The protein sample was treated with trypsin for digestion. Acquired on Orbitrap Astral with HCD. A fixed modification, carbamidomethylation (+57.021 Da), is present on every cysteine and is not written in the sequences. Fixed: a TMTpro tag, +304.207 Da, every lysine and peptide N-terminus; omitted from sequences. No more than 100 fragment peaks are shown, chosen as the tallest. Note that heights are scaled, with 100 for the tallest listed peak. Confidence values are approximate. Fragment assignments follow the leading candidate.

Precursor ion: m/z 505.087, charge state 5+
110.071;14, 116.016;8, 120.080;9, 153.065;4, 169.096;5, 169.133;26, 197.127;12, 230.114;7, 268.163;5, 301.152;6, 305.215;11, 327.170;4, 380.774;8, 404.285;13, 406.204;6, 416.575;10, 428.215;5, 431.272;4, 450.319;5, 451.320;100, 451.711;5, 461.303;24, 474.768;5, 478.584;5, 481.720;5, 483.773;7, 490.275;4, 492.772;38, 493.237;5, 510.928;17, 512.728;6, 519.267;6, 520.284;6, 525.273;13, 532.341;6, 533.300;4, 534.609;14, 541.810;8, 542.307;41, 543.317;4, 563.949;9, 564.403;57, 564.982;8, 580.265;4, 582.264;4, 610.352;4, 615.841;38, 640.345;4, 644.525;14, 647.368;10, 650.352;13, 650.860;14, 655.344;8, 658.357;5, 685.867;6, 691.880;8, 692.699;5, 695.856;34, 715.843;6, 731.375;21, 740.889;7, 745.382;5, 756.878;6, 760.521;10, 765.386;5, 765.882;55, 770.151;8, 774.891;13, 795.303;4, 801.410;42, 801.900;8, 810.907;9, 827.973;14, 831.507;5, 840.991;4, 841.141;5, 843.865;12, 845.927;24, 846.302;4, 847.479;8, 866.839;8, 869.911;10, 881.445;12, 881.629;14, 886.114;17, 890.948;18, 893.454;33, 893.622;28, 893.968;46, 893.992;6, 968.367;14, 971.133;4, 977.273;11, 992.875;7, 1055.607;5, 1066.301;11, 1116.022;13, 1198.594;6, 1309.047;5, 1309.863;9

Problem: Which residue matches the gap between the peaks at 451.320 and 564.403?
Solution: The difference is 113.083, which corresponds to leucine or isoleucine (L/I), residue mass 113.084.

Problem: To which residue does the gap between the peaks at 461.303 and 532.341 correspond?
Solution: The gap amounts to 71.038; the matching residue is alanine (A) at residue mass 71.037.

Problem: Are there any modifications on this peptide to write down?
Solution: No, none.

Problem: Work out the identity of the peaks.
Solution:
  451.320 y1
  564.403 y2
  765.882 b12-H2O²⁺
  801.410 b13-H2O²⁺
  542.307 b8²⁺
  492.772 b7²⁺
  615.841 b9²⁺
  695.856 b10²⁺
  169.133 internal PV-CO
  461.303 b2
  845.927 b14²⁺
  731.375 b11²⁺
  110.071 Imm-H
  404.285 b1
  774.891 b12²⁺
  881.445 b15²⁺
  197.127 internal PV
  305.215 cleaved tag
  760.521 y4
  647.368 b4
  120.080 Imm-F
  847.479 b6
  230.114 internal ASA
  483.773 b7-H2O²⁺
  532.341 b3
  301.152 internal ASAA
  169.096 internal AP
  268.163 internal APV
  841.141 parent³⁺
  533.300 b8-H2O²⁺

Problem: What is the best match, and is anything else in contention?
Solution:
1) VGADLSHVFCASAAAPVIK - 99%

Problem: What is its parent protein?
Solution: ATP-dependent (S)-NAD(P)H-hydrate dehydratase (NAXD, Q8IW45), residues 99 to 117.

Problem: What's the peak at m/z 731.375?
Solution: Assignment for m/z 731.375: b11²⁺, i.e. the first 11 residues (VGADLSHVFCA), charge 2+.

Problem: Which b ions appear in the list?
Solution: b1, b2, b3, b4, b6, b7, b8, b9, b10, b11, b12, b14 and b15.